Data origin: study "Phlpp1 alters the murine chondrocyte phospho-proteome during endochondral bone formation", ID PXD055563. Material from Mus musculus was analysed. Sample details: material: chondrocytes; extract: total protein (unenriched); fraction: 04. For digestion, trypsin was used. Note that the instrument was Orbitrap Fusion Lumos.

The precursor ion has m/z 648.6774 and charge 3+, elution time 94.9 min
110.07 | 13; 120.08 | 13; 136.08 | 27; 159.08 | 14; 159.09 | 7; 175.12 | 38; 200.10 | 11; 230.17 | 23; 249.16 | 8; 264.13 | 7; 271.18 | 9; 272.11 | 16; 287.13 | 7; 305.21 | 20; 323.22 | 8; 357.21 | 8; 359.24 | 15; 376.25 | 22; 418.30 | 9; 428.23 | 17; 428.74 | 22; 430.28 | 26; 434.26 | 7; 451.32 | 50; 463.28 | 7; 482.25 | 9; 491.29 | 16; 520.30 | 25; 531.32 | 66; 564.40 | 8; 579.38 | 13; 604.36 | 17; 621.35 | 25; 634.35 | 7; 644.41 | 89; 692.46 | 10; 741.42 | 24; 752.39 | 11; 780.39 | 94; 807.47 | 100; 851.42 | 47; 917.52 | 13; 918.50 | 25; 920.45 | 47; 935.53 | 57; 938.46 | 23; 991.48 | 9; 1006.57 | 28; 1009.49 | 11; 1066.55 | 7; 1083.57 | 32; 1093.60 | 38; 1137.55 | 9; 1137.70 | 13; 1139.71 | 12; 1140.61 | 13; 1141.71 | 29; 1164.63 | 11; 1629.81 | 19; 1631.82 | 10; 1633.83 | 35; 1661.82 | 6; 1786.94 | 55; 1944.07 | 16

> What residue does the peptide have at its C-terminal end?
Arginine (R)

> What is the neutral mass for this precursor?
1943.010 Da; that is (m/z − 1.00728) times 3.

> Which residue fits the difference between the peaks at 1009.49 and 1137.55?
The gap amounts to 128.06; the matching residue is glutamine (Q) at residue mass 128.06.

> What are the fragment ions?
* 175.12 = y1
* 359.24 = y3
* 430.28 = y4
* 531.32 = y5
* 644.41 = y6
* 807.47 = y7
* 935.53 = y8
* 1006.57 = y9
* 1093.60 = y10
* 1164.63 = y11
* 376.25 = b1
* 463.28 = b2
* 520.30 = b3
* 780.39 = b5
* 851.42 = b6
* 938.46 = b7
* 1009.49 = b8
* 1137.55 = b9
* 271.18 = y2-NH3
* 917.52 = y8-H2O
* 918.50 = y8-NH3
* 920.45 = b7-H2O
* 991.48 = b8-H2O
* 752.39 = a5
* 159.08 = AS internal
* 200.10 = AQ internal
* 287.13 = SAQ internal
* 357.21 = ITAA internal
* 136.08 = Imm-Y
* 305.21 = whole tag

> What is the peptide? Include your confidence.
(tmtpro)-ASGEMASAQYITAALR
Est. probability: 0.99

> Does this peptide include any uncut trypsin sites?
None present.